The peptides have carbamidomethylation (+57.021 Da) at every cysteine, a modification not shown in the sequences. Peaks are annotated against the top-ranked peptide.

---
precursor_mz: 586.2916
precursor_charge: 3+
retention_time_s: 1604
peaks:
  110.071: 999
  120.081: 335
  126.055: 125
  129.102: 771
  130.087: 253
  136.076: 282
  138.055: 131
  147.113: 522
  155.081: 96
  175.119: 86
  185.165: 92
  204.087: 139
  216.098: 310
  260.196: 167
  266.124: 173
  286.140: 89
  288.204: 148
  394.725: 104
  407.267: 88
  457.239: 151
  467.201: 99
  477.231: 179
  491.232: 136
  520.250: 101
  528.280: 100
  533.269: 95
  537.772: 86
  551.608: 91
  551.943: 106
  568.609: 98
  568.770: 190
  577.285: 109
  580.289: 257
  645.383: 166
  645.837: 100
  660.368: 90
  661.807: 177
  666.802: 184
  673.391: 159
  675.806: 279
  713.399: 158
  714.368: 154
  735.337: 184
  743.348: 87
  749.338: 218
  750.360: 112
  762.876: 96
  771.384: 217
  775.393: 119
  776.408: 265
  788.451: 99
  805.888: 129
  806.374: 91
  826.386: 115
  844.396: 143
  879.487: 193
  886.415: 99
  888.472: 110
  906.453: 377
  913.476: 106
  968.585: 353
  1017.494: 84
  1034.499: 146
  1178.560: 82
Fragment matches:
imm H 110.07
imm F 120.08
y1-H2O 129.10
y1-NH3 130.09
imm Y 136.08
y1 147.11
b2 216.10
y2 260.20
y3 407.27
y7++ 457.24
b4 467.20
b8++ 491.23
b5 580.29
y5 645.38
y10++ 645.84
b11-H2O++ 666.80
b11++ 675.81
y11++ 714.37
b6 743.35
b12++ 749.34
y12-NH3++ 762.88
y12++ 771.38
y6 776.41
b13++ 805.89
b7-H2O 826.39
b7 844.40
y7 913.48
Peptide: SQNHLYTHMTHFLK
Reliability: firm, 99%
Mods: none
Chemical formula: C79H117N23O21S
Monoisotopic mass: 1755.8515 Da
Precursor mass error: +0.8 ppm
Matched intensity: 57%
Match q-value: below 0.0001
Species: Mus musculus
Observed mass: 1755.853 Da
Stretches of unproven order: S1-Q2, T10-H11

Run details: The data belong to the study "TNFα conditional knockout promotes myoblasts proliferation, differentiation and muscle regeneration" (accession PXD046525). Sample organism: Mus musculus. Experimental condition: material: primary myoblasts; genotype: floxed control (Tnf flox); time: 2 days differentiation; extract: nuclear protein fraction. Digestion was done with trypsin. Spectra from Orbitrap Exploris 480, fragmentation method HCD.